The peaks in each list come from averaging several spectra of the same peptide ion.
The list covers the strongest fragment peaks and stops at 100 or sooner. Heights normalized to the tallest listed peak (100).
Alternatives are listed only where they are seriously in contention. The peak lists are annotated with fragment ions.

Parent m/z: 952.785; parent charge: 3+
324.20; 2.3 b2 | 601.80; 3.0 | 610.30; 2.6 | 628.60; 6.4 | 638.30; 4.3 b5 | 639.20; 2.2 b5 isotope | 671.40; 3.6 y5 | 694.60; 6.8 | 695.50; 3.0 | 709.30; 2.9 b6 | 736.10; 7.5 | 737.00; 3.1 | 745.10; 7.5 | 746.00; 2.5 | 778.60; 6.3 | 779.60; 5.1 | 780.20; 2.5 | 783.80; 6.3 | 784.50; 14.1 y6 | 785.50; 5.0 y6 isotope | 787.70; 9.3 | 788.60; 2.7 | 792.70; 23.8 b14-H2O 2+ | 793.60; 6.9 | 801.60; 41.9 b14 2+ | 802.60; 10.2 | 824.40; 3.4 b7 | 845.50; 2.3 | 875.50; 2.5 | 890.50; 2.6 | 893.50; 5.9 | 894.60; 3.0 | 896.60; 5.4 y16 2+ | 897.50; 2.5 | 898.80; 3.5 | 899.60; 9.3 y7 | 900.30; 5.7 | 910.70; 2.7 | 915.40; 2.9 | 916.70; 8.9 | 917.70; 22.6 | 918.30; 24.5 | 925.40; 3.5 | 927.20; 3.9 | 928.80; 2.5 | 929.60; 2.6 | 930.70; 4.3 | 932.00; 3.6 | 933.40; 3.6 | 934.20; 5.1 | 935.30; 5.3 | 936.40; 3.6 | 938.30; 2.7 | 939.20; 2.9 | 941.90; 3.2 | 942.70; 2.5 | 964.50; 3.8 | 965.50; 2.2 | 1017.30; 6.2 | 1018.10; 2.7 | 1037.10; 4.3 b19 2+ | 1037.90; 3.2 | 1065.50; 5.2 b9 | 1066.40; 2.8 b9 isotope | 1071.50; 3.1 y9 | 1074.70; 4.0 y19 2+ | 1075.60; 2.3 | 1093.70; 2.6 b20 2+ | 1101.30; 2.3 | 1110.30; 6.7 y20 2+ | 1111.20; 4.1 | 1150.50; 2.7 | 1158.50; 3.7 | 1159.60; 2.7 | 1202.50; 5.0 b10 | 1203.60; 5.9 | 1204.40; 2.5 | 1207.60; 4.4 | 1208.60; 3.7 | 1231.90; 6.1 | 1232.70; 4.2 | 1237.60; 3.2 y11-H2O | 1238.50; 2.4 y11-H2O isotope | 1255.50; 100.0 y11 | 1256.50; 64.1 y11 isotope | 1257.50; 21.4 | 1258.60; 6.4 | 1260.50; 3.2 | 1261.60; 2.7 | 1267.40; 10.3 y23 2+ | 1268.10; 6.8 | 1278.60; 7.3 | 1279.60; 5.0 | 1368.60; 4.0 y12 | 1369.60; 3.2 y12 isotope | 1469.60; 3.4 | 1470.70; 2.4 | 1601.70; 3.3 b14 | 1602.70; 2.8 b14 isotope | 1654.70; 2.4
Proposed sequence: YC(cam)AGWADKIHGQTIPSDGDIFTFTR - very high, 99%
PTMs: carbamidomethylation on C2; Elemental formula: C128H186N34O39S; Calculated mass: 2855.3337 Da; Bond coverage: 12 of 24; Protein match: Aldehyde dehydrogenase 1A1 (Aldh1a1, P51647); Protein positions: 132-156

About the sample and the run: In terms of species, the sample is from Rattus norvegicus. For these spectra the fragmentation method was CID. MS2 resolution: low (0.5 m/z tolerance).